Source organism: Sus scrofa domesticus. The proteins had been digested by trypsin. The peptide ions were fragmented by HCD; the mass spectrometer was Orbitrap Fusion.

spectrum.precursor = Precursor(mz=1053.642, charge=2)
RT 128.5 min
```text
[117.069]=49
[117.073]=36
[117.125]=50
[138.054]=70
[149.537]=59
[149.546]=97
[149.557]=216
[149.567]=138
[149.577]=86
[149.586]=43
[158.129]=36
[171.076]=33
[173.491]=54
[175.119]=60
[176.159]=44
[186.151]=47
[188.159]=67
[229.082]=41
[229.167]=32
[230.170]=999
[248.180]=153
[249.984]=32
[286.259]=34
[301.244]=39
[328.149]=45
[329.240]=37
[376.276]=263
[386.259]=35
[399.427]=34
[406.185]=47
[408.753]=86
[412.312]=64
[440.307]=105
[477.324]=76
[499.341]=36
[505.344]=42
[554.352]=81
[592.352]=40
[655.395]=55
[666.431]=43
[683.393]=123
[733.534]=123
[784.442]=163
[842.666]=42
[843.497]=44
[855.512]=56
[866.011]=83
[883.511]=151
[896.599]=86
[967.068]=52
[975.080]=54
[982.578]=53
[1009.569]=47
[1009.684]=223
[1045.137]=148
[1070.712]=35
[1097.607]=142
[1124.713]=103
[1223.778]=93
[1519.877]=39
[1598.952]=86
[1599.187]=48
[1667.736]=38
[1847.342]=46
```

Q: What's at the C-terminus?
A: Lysine (K).

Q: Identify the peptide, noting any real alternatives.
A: {"[TMT6plex]-PLNETVVDLYK[TMT6plex]K[TMT6plex]": "very strong"}

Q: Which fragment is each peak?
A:
376.276 y1+
733.534 y2+
896.599 y3+
1009.684 y4+
1124.713 y5+
1223.778 y6+
440.307 b2+
554.352 b3+
683.393 b4+
784.442 b5+
883.511 b6+
982.578 b7+
1097.607 b8+
866.011 b11++
412.312 a2+
655.395 a4+
855.512 a6+
1045.137 parent-NH3++
230.170 intact tag

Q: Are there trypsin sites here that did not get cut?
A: 1, on the C-terminal side of K11.